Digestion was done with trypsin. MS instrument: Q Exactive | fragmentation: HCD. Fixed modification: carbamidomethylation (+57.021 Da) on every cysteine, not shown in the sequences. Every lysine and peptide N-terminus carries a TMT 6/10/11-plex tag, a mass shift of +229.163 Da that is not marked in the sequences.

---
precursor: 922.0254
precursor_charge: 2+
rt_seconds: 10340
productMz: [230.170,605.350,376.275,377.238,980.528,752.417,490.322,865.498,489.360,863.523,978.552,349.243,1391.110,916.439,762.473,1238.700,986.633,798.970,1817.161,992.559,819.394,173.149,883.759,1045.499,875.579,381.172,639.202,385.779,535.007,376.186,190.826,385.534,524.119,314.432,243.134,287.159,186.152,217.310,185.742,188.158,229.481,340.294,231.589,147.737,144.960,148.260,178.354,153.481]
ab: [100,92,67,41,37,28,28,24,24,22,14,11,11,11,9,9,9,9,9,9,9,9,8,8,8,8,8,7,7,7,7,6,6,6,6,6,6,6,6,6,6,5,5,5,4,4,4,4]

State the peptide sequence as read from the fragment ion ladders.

Precursor m/z 922.0254 at 2+ works out to 1842.036 Da neutral mass.

Reading from the C-terminal end, the y series starts at water plus a proton (19.018):
y1 376.275: +357.257 = K(+229.16)
y2 489.360: +113.085 = L/I
y4 762.473: +273.113 = a mass that would fit C(+57.02) + L/I, or S + W
y5 863.523: +101.050 = T
y6 978.552: +115.029 = D
y8 1238.700: +260.148 = a mass that would fit F + L/I
How far from the last y ion to MH+? 604.34 = unidentified residues

In the b series, reading runs from the N-terminus and begins at a proton (1.007):
b1 377.238: +376.231 = F with the terminal +229.16
b2 490.322: +113.084 = L/I
b3 605.350: +115.028 = D
b4 752.417: +147.067 = F
b5 865.498: +113.081 = L/I
b6 980.528: +115.030 = D

That gives FLDFLDT(273.113 Da)LK; these steps do not settle the rest. Any L could be I.

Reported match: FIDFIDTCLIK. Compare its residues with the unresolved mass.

273.113: C[Carbamidomethyl]L, 273.115 by calculation
Whole peptide: calculated 1842.037 Da, measured 1842.036.

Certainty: 99%
Ions assigned: 376.275 = y1 | 489.360 = y2 | 762.473 = y4 | 863.523 = y5 | 978.552 = y6 | 1238.700 = y8 | 377.238 = b1 | 490.322 = b2 | 605.350 = b3 | 752.417 = b4 | 865.498 = b5 | 980.528 = b6 | 349.243 = a1 | 376.186 = int IDF | 230.170 = intact tag